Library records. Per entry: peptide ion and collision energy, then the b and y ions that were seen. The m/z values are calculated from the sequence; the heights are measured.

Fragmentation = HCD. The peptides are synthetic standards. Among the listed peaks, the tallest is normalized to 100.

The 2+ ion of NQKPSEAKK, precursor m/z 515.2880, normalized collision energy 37
147.113	25	y1
243.109	30	b2
275.208	12	y2
330.190	2	y6²⁺
346.245	14	y3
371.204	1	b3
394.237	6	y7²⁺
442.235	4	b8²⁺
458.267	2	y8²⁺
468.257	2	b4
475.287	4	y4
562.320	9	y5
659.372	100	y6
684.331	2	b6
755.368	3	b7
787.467	29	y7
883.463	1	b8

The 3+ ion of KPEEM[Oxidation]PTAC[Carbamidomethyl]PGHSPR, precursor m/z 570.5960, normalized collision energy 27
175.119	3	y1
226.155	5	b2
272.172	5	y2
325.672	72	y6²⁺
359.204	16	y3
405.687	16	y7²⁺
415.192	12	b7²⁺
450.710	6	b8²⁺
496.263	6	y4
530.726	6	b9²⁺
540.256	19	y10²⁺
553.284	14	y5
631.276	12	b5
650.337	100	y6
676.292	5	b12²⁺
719.808	5	b13²⁺
742.816	6	y13²⁺
791.343	28	y14²⁺
810.368	22	y7
829.376	5	b7
881.405	14	y8
900.413	22	b8
1060.444	19	b9

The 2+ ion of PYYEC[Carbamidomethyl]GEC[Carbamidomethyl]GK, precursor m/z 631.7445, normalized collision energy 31
147.113	9	y1
204.134	11	y2
261.123	56	b2
364.165	34	y3
424.187	11	b3
493.208	4	y4
501.686	1	y8²⁺
550.229	20	y5
553.229	8	b4
583.218	3	y9²⁺
710.260	43	y6
713.260	3	b5
839.302	37	y7
899.324	2	b7
1002.366	100	y8
1165.429	46	y9

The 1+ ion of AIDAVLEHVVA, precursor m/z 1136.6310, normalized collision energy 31
300.155	10	b3
371.193	28	b4
425.251	30	y4
470.261	27	b5
554.293	10	y5
583.345	13	b6
667.377	14	y6
712.388	28	b7
837.483	6	y8
849.446	100	b8
948.515	72	b9
1047.583	41	b10

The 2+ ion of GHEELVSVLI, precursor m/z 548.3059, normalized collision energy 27
132.102	37	y1
245.186	81	y2
324.130	4	b3
333.166	1	b6²⁺
344.254	3	y3
376.682	9	b7²⁺
426.217	5	b8²⁺
453.173	8	b4
482.759	3	b9²⁺
566.257	22	b5
665.325	44	b6
752.357	68	b7
851.426	100	b8
964.510	35	b9

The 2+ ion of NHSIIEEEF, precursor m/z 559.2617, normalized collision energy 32
166.086	100	y1
252.109	42	b2
295.129	5	y2
339.141	33	b3
347.680	2	b6²⁺
412.201	1	b7²⁺
452.225	43	b4
565.309	44	b5
694.352	44	b6
823.394	44	b7
952.437	22	b8